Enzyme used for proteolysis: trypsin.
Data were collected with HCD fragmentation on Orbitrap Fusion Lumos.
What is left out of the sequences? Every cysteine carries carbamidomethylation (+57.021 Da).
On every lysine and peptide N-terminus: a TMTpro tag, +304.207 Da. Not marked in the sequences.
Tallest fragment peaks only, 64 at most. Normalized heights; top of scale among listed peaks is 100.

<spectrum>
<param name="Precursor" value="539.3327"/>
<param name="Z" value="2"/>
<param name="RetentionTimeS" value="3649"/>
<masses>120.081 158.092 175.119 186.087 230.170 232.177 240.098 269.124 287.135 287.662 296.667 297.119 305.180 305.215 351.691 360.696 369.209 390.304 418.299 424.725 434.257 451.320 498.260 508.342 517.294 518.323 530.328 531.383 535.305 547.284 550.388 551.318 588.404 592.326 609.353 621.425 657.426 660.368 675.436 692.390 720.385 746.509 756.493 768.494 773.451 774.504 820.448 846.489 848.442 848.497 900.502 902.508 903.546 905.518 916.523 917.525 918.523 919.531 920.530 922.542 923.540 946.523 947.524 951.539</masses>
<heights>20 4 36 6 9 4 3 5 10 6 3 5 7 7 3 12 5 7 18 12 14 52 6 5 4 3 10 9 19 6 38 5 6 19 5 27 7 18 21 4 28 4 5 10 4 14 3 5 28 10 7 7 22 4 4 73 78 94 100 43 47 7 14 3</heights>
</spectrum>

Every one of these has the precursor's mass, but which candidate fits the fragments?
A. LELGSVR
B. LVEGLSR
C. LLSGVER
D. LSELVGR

C.

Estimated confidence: high
What each peak is: {"158.092": "y1-NH3", "175.119": "y1", "287.135": "y2-NH3", "305.215": "intact tag", "390.304": "a1", "418.299": "b1", "530.328": "p-H2O^2+", "531.383": "b2", "547.284": "y5", "657.426": "b4-H2O", "660.368": "y6", "675.436": "b4", "746.509": "a5", "756.493": "b5-H2O", "774.504": "b5", "903.546": "b6"}